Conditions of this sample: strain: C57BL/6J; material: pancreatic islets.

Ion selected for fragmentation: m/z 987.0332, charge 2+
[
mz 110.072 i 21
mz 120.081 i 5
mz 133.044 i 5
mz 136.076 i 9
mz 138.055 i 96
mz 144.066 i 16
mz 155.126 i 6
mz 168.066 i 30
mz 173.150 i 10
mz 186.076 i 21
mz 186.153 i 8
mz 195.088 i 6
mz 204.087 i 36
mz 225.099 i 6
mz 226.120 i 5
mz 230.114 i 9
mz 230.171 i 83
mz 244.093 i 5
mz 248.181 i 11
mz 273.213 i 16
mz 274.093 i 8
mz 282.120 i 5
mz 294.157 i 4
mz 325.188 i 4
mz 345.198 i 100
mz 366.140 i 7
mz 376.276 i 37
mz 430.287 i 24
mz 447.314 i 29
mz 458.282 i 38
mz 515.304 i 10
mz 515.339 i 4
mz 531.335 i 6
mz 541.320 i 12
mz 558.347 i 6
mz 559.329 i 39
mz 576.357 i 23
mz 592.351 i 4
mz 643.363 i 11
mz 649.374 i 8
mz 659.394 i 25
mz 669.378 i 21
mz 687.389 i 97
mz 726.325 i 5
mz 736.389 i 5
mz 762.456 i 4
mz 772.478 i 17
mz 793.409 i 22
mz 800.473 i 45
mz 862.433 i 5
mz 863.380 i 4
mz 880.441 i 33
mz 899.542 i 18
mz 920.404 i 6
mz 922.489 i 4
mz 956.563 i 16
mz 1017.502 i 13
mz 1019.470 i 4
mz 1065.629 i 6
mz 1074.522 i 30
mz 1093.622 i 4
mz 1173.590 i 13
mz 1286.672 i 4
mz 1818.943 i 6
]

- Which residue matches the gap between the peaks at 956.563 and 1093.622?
  A residue mass of 137.059, that of histidine (H), matches the observed gap of 137.059.

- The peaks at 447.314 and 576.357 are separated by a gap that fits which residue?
  The distance between the peaks is 129.043, which fits the residue mass of glutamate (E), 129.043.

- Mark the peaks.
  [(376.276, "y1 +K[+229.1629]"), (447.314, "y2 +A"), (576.357, "y3 +E"), (736.389, "y4 +C[+57.0215]"), (793.409, "y5 +G"), (880.441, "y6 +S"), (1017.502, "y7 +H"), (1074.522, "y8 +G"), (1173.590, "y9 +V"), (1286.672, "y10 +I"), (345.198, "b1 +[+229.1629]-N[+0.9840]"), (458.282, "b2 +I"), (559.329, "b3 +T"), (687.389, "b4 +Q"), (800.473, "b5 +I"), (899.542, "b6 +V"), (956.563, "b7 +G"), (1093.622, "b8 +H"), (558.347, "y3-H2O"), (862.433, "y6-H2O"), (541.320, "b3-H2O"), (669.378, "b4-H2O"), (430.287, "a2"), (531.335, "a3"), (659.394, "a4"), (772.478, "a5"), (1065.629, "a8"), (195.088, "internal GH"), (225.099, "internal HS"), (230.114, "internal TQ"), (282.120, "internal GHS"), (294.157, "internal VGH"), (110.072, "H immonium"), (133.044, "C(cam) immonium"), (230.171, "tag ion")]

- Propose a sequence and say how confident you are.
  [+229.1629]-N[+0.9840]ITQIVGHSGC[+57.0215]EAK[+229.1629] [99%]

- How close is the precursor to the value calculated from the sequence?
  Theoretical m/z = 987.0300, thus error = +3.3 ppm.

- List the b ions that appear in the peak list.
  b1, b2, b3, b4, b5, b6, b7 and b8.

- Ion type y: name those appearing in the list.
  y1, y2, y3, y4, y5, y6, y7, y8, y9 and y10.